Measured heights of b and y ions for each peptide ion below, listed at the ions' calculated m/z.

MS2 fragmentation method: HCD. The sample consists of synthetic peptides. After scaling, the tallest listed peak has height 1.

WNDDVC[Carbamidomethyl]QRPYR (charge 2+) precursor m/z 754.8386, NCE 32
175.1190:0.23 <y1>
435.2350:0.29 <y3>
489.7505:1.00 <y7^2>
531.1834:0.06 <b4>
547.2640:0.80 <y8^2>
604.7775:0.14 <y9^2>
661.7990:0.13 <y10^2>
1074.4421:0.13 <b8>
1334.5582:0.10 <b10>

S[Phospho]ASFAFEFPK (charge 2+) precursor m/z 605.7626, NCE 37
147.1128:0.20 <y1>
239.0428:0.08 <b2>
244.1656:1.00 <y2>
326.0748:0.06 <b3>
391.2340:0.26 <y3>
520.2766:0.10 <y4>
667.3450:0.24 <y5>
738.3821:0.37 <y6>
885.4505:0.12 <y7>
972.4825:0.05 <y8>

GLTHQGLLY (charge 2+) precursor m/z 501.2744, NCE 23
171.1128:0.02 <b2>
182.0812:0.86 <y1>
295.1652:0.29 <y2>
354.1954:0.08 <b7^2>
409.2194:0.02 <b4>
410.7374:0.13 <b8^2>
537.2780:0.03 <b5>
594.2994:0.03 <b6>
707.3835:0.67 <b7>
820.4676:1.00 <b8>
831.4359:0.07 <y7>

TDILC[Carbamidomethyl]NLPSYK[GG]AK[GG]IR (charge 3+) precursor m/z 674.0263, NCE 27
175.1190:0.12 <y1>
217.0819:0.36 <b2>
288.2030:0.09 <y2>
330.1660:0.37 <b3>
422.2616:0.04 <y5^2>
443.2500:0.09 <b4>
503.7932:0.07 <y6^2>
530.3409:0.07 <y3>
547.3093:0.05 <y7^2>
595.8356:0.87 <y8^2>
601.3780:0.25 <y4>
652.3777:0.14 <y9^2>
709.3992:0.16 <y10^2>
717.3236:0.06 <b6>
789.4145:0.69 <y11^2>
830.4077:0.07 <b7>
843.5159:0.13 <y5>
845.9565:0.67 <y12^2>
902.4985:0.22 <y13^2>
1006.5792:0.09 <y6>
1093.6112:0.11 <y7>
1190.6641:1.00 <y8>
1417.7910:0.06 <y10>

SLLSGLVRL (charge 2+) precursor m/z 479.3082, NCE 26
132.1019:0.01 <y1>
201.1234:0.66 <b2>
288.2030:0.03 <y2>
314.2074:0.14 <b3>
379.2502:0.14 <y7^2>
387.2714:0.07 <y3>
401.2395:0.05 <b4>
500.3555:0.05 <y4>
557.3770:0.37 <y5>
644.4090:1.00 <y6>
757.4930:0.83 <y7>

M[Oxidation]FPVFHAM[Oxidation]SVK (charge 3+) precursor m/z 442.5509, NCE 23
147.1128:0.04 <y1>
295.1111:0.11 <b2>
344.6760:0.03 <y6^2>
418.2102:0.08 <y7^2>
467.7444:0.07 <y8^2>
480.2487:0.02 <y4>
516.2708:1.00 <y9^2>
551.2858:0.07 <y5>
589.8050:0.09 <y10^2>
688.3447:0.04 <y6>
835.4131:0.07 <y7>